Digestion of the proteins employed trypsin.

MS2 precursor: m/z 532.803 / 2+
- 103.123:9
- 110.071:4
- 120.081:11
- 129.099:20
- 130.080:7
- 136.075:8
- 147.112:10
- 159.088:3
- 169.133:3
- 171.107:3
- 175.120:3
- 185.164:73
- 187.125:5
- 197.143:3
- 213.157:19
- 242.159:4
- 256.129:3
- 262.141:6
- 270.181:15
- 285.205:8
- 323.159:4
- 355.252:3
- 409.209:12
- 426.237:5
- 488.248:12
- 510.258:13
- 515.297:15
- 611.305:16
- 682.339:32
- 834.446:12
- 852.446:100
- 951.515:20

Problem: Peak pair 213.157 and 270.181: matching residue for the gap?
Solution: The gap equals 57.024 and corresponds to glycine (G), which has a residue mass of 57.021.

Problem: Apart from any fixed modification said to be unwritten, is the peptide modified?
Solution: No modifications to list.

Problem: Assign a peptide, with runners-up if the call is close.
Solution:
1. IVGIATTFDK, probability 0.99

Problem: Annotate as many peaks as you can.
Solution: 120.081 is immonium F; 147.112 is y_1; 185.164 is a_2; 213.157 is b_2; 262.141 is y_2; 270.181 is b_3; 409.209 is y_3; 510.258 is y_4; 611.305 is y_5; 682.339 is y_6; 834.446 is y_8-H2O; 852.446 is y_8; 951.515 is y_9

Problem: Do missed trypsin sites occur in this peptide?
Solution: Zero missed sites.